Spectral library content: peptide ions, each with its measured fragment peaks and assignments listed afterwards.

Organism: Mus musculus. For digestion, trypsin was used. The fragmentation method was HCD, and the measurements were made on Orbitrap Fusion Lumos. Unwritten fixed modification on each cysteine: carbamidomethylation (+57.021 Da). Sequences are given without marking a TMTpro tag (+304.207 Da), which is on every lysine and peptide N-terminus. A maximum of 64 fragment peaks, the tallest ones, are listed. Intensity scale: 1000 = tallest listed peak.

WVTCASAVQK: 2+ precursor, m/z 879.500
#1 149.120/73
#2 149.127/54
#3 149.133/132
#4 149.140/103
#5 149.146/340
#6 149.154/228
#7 149.160/130
#8 149.167/99
#9 149.173/69
#10 149.186/46
#11 173.149/50
#12 178.166/71
#13 178.261/342
#14 230.170/355
#15 232.177/267
#16 301.096/57
#17 304.231/45
#18 305.215/494 <whole tag>
#19 323.225/114
#20 341.169/42
#21 343.175/55
#22 361.156/42 <VTC internal>
#23 388.288/173
#24 447.304/44
#25 451.320/634 <y1>
#26 463.300/542 <a1>
#27 489.211/41
#28 490.291/55
#29 491.294/1000 <b1>
#30 561.368/73 <y2-18>
#31 562.357/213
#32 572.254/56
#33 579.380/456 <y2>
#34 590.258/47
#35 590.363/599 <b2>
#36 673.398/50 <b3-18>
#37 678.447/354 <y3>
#38 691.411/309 <b3>
#39 749.484/145 <y4>
#40 823.447/102 <a4>
#41 831.473/41
#42 836.517/250 <y5>
#43 851.445/255 <b4>
#44 894.479/49 <a5>
#45 907.551/140 <y6>
#46 922.481/349 <b5>
#47 981.515/75 <a6>
#48 991.494/106 <b6-18>
#49 1009.511/416 <b6>
#50 1050.554/42 <y7-17>
#51 1052.556/63 <a7>
#52 1062.535/257 <b7-18>
#53 1067.586/109 <y7>
#54 1080.547/329 <b7>
#55 1151.617/86 <y8-17>
#56 1168.633/214 <y8>
#57 1179.617/299 <b8>
#58 1267.703/82 <y9>
#59 1307.672/125 <b9>
#60 1453.781/73
#61 1526.809/44
#62 1580.819/46
#63 1597.847/303
#64 1603.866/133
P(correct): 99%

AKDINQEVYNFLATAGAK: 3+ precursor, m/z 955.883
#1 120.081/28 <F immonium>
#2 136.076/41 <Y immonium>
#3 178.260/36
#4 230.171/192
#5 232.177/47
#6 234.124/30 <NF-28 internal>
#7 262.119/35 <NF internal>
#8 278.114/73 <YN internal>
#9 305.215/115 <whole tag>
#10 375.203/31 <NFL internal>
#11 376.252/71 <b1>
#12 388.288/61
#13 411.246/33
#14 425.183/42 <YNF internal>
#15 451.321/373 <y1>
#16 462.295/274 <b3^2>
#17 518.837/65 <b4^2>
#18 522.358/151 <y2>
#19 575.859/125 <b5^2>
#20 579.380/543 <y3>
#21 584.372/37
#22 625.891/79
#23 639.888/254 <b6^2>
#24 650.417/324 <y4>
#25 690.412/196
#26 695.897/64 <b7-17^2>
#27 703.909/63
#28 704.410/1000 <b7^2>
#29 708.402/57
#30 739.947/95
#31 745.433/57 <b8-17^2>
#32 751.465/344 <y5>
#33 753.445/45
#34 753.944/632 <b8^2>
#35 763.447/27
#36 804.493/31 <y6-18>
#37 808.558/28 <b2>
#38 821.483/109
#39 822.501/394 <y6>
#40 826.965/33 <b9-17^2>
#41 835.476/253 <b9^2>
#42 869.989/47
#43 878.497/51
#44 883.985/66 <b10-17^2>
#45 892.498/410 <b10^2>
#46 920.556/42
#47 921.557/46
#48 923.584/135 <b3>
#49 935.588/140 <y7>
#50 944.030/56
#51 952.035/55
#52 957.521/36 <b11-17^2>
#53 966.032/149 <b11^2>
#54 1023.074/34
#55 1036.669/46 <b4>
#56 1082.657/52 <y8>
#57 1150.714/55 <b5>
#58 1196.700/38 <y9>
#59 1247.682/29
#60 1248.679/33
#61 1251.685/36
#62 1278.778/29 <b6>
#63 1407.812/71 <b7>
#64 1506.886/34 <b8>
P(correct): 99%

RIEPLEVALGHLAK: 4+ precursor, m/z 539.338
#1 110.071/962 <H immonium>
#2 120.081/307
#3 159.092/61
#4 167.093/109 <GH-28 internal>
#5 169.098/51
#6 178.262/125
#7 195.088/45 <GH internal>
#8 230.171/130
#9 232.177/51
#10 305.215/146 <whole tag>
#11 323.225/355
#12 352.225/114 <b3^2>
#13 386.754/94 <y4^2>
#14 388.289/94
#15 406.263/84
#16 409.724/46
#17 410.732/186
#18 451.321/634 <y1>
#19 479.760/98
#20 497.971/186
#21 501.634/76
#22 505.331/214 <y2-17>
#23 506.328/87
#24 507.301/104 <b11^3>
#25 508.343/583
#26 519.346/64
#27 521.816/219 <b6^2>
#28 522.358/763 <y2>
#29 523.773/67
#30 525.312/102
#31 536.300/100
#32 552.369/485
#33 557.352/46
#34 564.404/46
#35 566.312/51
#36 571.351/414 <b7^2>
#37 579.812/44
#38 580.313/287
#39 606.869/733 <b8^2>
#40 635.442/358 <y3>
#41 651.438/236
#42 652.399/141
#43 653.848/69
#44 663.411/267 <b9^2>
#45 664.426/60
#46 665.737/78
#47 682.359/59
#48 686.417/44 <b3-17>
#49 691.922/1000 <b10^2>
#50 710.870/248
#51 721.424/98
#52 739.433/99
#53 746.386/82
#54 746.455/65
#55 760.449/52 <b11^2>
#56 773.462/50
#57 774.898/161
#58 820.455/71
#59 835.468/45
#60 853.476/487
#61 966.559/71
#62 1042.622/50 <b6>
#63 1212.732/46 <b8>
#64 1382.838/76 <b10>
P(correct): 99%